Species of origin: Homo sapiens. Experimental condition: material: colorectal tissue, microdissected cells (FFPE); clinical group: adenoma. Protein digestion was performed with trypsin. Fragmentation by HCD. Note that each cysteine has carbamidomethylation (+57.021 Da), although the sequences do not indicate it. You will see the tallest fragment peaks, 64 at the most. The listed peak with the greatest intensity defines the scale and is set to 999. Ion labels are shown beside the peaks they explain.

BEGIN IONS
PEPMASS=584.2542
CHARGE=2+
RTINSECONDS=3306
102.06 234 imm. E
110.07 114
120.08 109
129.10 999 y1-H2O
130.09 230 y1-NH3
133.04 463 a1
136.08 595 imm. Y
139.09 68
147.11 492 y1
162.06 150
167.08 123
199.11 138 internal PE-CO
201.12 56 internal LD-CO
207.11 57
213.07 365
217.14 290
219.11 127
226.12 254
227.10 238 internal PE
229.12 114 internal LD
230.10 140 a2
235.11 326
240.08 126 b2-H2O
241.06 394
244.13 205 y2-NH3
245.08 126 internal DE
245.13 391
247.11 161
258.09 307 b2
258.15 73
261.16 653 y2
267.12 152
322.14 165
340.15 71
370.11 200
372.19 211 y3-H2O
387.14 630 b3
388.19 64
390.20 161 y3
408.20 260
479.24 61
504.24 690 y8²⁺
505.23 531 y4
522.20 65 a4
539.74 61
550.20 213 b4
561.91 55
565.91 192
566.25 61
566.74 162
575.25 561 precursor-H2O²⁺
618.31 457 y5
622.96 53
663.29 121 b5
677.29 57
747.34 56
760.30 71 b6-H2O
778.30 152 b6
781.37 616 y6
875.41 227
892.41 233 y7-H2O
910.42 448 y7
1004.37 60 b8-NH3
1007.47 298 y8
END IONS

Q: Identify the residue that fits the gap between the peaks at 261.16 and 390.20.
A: Delta = 129.04; match: glutamate (E) (residue mass 129.04).

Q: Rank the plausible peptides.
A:
#1 CPEYLDENK | 0.99